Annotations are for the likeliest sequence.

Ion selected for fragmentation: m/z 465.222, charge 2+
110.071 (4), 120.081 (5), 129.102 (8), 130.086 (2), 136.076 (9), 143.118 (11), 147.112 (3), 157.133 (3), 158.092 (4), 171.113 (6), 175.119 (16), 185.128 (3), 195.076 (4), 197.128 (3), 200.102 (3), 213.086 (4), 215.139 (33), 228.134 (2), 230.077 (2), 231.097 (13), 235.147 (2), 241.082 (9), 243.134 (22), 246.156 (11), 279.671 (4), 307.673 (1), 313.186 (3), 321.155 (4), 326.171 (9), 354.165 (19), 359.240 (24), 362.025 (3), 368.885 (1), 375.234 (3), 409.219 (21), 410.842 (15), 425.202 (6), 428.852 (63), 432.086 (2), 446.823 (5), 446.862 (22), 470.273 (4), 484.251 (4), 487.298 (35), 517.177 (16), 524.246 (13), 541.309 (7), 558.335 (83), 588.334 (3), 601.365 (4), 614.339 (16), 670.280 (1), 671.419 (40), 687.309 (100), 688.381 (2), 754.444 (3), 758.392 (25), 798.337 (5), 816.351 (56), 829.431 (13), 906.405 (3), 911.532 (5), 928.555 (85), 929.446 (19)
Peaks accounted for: 175.12: y1+; 409.22: y3+; 524.25: y4+; 687.31: y5+; 816.35: y6+; 243.13: b2+; 158.09: y1-NH3+; 321.16: y2-NH3+; 670.28: y5-NH3+; 798.34: y6-H2O+; 215.14: a2+; 136.08: imm Y
ID: LEYDAYR, 90%; else IEYDAYR, 5%
Monoisotopic mass: 928.4290 Da; Share of listed intensity explained: 31%; Measured neutral mass: 928.429 Da; Residues whose order the peaks leave open: A5-Y6

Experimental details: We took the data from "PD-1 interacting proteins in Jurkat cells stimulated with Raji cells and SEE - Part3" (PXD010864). Sample source (organism): Homo sapiens. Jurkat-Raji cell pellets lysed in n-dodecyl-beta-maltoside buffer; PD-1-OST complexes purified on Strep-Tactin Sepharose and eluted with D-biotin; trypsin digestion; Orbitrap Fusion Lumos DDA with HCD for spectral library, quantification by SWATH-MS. Experimental condition: strain: Jurkat T cells with Raji B cells; material: cell lysate; extract: Strep-Tactin affinity purification of PD-1 complexes. Protease: trypsin. Mass spectrometer used: Orbitrap Fusion Lumos. Fragments with a clear isotope pattern were recalculated as singly charged ions.